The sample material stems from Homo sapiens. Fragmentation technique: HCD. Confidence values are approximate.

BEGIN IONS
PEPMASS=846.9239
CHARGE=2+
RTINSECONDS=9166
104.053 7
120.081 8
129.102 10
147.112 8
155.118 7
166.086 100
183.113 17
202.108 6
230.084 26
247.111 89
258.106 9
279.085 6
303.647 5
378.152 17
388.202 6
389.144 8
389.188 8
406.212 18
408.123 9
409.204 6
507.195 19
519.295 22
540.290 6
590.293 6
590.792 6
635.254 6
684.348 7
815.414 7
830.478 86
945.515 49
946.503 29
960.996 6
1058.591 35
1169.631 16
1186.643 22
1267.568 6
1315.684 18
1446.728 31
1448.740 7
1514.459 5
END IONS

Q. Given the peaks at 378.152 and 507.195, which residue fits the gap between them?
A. Peak-to-peak difference 129.043; matches glutamate (E), residue mass 129.043.

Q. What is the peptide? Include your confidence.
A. VM(ox)MEQLDPTLLQMK (confidence 99%)

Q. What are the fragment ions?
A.
147.11  y(1)
406.21  y(3)
519.30  y(4)
830.48  y(7)
945.52  y(8)
1058.59  y(9)
1186.64  y(10)
1315.68  y(11)
1446.73  y(12)
247.11  b(2)
378.15  b(3)
507.20  b(4)
635.25  b(5)
129.10  y(1)-H2O
388.20  y(3)-H2O
389.19  y(3)-NH3
1169.63  y(10)-NH3
183.11  b(2)-CH4SO
258.11  int(EQ)
279.09  int(M(ox)M)
408.12  int(M(ox)ME)
104.05  imm(M)